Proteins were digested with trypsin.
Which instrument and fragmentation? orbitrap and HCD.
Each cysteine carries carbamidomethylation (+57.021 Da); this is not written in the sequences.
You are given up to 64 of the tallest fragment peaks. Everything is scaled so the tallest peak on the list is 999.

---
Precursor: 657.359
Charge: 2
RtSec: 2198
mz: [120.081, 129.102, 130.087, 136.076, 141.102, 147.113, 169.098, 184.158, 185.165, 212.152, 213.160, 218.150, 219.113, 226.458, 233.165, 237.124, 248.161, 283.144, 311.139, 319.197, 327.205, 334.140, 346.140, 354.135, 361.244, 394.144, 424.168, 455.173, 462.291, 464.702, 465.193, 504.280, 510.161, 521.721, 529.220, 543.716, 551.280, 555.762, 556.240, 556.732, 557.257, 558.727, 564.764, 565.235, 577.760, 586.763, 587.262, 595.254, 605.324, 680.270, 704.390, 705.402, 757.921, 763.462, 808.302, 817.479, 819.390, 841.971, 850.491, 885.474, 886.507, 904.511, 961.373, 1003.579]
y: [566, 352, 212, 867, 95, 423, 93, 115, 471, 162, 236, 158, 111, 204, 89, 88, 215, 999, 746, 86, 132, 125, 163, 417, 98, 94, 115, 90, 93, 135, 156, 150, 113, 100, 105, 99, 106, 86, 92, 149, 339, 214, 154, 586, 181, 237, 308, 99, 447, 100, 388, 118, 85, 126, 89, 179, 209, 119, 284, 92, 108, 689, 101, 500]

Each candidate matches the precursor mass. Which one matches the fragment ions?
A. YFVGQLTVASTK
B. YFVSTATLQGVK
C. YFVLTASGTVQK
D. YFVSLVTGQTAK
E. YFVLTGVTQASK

Answer: D

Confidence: 99%
Peak assignments:
| m/z | ion |
|---|---|
| 147.113 | y1 |
| 218.150 | y2 |
| 319.197 | y3 |
| 504.280 | y5 |
| 605.324 | y6 |
| 704.390 | y7 |
| 817.479 | y8 |
| 904.511 | y9 |
| 1003.579 | y10 |
| 311.139 | b2 |
| 129.102 | y1-H2O |
| 130.087 | y1-NH3 |
| 886.507 | y9-H2O |
| 283.144 | a2 |
| 185.165 | internal LV-CO |
| 213.160 | internal LV |
| 120.081 | F immonium |
| 136.076 | Y immonium |